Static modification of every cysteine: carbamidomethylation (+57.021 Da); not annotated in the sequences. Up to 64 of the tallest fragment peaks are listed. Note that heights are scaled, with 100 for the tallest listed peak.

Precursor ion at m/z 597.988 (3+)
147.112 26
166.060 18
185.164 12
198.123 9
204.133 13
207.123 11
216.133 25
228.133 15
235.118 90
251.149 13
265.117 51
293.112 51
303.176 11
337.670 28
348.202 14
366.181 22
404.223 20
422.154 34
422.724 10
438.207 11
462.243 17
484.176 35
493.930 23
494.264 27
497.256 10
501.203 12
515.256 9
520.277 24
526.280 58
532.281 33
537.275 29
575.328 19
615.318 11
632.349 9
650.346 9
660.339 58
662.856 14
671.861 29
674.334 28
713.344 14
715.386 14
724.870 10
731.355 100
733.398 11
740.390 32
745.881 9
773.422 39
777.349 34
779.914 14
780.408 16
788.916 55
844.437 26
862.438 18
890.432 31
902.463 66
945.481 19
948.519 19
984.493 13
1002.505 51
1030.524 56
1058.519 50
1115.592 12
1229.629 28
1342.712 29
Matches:
- IEGTTSLDGKLNLKM[Oxidation]R (prob. 30%)
Peak assignments: b10 at 1002.51 | b11 at 1115.59 | b12 at 1229.63 | b12++ at 615.32 | b13 at 1342.71 | b13++ at 671.86 | b10-H2O at 984.49 | b13-H2O++ at 662.86
Further peaks fit a co-eluting peptide: YEELQQTAGR, charge 2, m/z 597.79; its peaks: b2 at 293.11 | y3 at 303.18 | y4 at 404.22 | b3 at 422.15 | y5 at 532.28 | y6 at 660.34 | y7 at 773.42 | y8 at 902.46

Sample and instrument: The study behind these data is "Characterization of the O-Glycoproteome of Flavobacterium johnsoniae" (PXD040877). Sample organism: Flavobacterium johnsoniae UW101. Conditions of this sample: strain: UW101; material: soluble fraction; extract: SDS-PAGE gel bands, trypsin digest. Proteolytic enzyme: trypsin. Acquisition instrument: Orbitrap Fusion Lumos.